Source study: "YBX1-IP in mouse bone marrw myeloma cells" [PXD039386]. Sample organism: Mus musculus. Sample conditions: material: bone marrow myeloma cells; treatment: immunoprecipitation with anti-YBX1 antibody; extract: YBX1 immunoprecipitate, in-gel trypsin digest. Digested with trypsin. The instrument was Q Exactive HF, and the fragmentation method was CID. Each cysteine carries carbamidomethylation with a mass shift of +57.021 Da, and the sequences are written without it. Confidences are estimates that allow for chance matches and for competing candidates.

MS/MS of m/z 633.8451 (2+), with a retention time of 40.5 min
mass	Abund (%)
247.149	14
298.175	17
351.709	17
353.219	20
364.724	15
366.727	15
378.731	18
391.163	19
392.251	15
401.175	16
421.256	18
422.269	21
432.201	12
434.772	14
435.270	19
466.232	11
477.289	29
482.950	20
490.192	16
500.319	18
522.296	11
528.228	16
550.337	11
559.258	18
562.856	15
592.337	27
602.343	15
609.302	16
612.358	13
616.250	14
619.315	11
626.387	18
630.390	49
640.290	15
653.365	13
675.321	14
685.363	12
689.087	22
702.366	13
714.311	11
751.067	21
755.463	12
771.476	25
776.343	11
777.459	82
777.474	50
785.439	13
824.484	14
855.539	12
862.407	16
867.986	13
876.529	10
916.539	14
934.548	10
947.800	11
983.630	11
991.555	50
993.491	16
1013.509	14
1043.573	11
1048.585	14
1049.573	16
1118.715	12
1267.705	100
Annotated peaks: y6 = 630.390; y7 +F = 777.459; y8 +V = 876.529; y9 +D = 991.555; y10 +G = 1048.585; b4 = 391.163; b10 = 993.491
Best match: AFGDVFSVIGVR
Match confidence: firm, 99%
Elemental formula: C59H91N15O16 | Bond coverage: 6 of 11 | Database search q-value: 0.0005 | Precursor neutral mass: 1265.676 Da